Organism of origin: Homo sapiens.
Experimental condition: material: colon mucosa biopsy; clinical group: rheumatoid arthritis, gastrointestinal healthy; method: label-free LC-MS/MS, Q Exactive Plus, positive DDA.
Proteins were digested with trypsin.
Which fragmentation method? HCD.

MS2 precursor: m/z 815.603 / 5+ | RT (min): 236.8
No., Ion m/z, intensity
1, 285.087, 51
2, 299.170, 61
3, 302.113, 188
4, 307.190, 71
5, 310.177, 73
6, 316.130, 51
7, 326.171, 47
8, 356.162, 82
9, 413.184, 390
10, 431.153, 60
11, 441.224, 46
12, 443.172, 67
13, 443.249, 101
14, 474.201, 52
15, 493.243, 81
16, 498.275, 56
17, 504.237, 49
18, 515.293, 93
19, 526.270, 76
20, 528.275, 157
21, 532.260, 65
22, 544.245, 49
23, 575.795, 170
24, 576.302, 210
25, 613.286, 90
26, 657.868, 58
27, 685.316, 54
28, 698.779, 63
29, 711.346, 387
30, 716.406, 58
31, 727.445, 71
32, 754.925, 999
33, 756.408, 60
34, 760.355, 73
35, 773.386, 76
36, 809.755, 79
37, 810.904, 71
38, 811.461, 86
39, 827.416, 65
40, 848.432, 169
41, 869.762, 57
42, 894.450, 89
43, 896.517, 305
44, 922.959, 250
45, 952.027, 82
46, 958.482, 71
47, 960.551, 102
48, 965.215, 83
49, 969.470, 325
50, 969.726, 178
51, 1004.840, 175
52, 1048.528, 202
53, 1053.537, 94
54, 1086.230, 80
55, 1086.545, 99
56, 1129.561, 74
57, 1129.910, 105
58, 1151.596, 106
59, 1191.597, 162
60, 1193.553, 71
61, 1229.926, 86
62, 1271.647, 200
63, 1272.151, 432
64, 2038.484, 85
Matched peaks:
  310.177 y(2)
  528.275 y(4)
  532.260 y(8)++
  1004.840 y(24)+++
  1048.528 y(25)+++
  1086.230 y(26)+++
  1271.647 y(20)++
  1272.151 y(20)++ 13C
Best match: TVWDWELMNDIKPIWQRPSKEVEEDEYKAFYK isolated at M+1
Confidence in the match: 50%
Alternative assignments: TVWDWELMN[Deamidated]DIKPIWQRPSKEVEEDEYKAFYK - 10%